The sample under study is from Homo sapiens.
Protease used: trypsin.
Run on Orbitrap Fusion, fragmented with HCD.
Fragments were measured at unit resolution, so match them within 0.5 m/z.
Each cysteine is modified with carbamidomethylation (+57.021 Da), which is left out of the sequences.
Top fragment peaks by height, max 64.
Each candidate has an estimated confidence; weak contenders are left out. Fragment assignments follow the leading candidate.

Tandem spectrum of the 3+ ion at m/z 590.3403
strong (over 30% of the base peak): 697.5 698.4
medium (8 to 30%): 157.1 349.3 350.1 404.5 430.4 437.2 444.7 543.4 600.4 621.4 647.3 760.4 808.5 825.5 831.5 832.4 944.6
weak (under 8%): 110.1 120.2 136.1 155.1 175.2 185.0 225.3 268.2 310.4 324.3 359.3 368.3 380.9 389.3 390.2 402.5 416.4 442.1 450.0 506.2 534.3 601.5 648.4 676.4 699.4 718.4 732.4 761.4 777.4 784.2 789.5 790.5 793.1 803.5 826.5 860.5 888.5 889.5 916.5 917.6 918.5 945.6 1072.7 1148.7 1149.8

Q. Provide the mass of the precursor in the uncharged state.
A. Applying (m/z − 1.00728) × 3 yields 1767.999 Da.

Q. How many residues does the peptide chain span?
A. A total of 17 residues.

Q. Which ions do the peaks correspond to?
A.
175.2  y1
359.3  y3
430.4  y4
543.4  y5
600.4  y6
697.5  y7
349.3  y7(2+)
825.5  y8
1148.7  y11
793.1  y15(2+)
534.3  b5
621.4  b6
718.4  b7
831.5  b8
416.4  b8(2+)
944.6  b9
1072.7  b10
808.5  y8-NH3
157.1  a2 or y1-H2O
110.1  immonium H
601.5  y6 isotope
698.4  y7 isotope
826.5  y8 isotope
832.4  b8 isotope
945.6  b9 isotope

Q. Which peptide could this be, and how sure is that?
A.
- ALPDHSPLLQPGLAALR: high, 99%

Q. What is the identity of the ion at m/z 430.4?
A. m/z 430.4 represents y4, namely the last 4 residues (AALR), charge 1+.

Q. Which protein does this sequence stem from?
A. Alpha-tocopherol transfer protein (TTPA, P49638), residues 16 to 32.

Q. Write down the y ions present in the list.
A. y1, y3, y4, y5, y6, y7, y8, y11 and y15.

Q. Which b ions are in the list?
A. b5, b6, b7, b8, b9 and b10.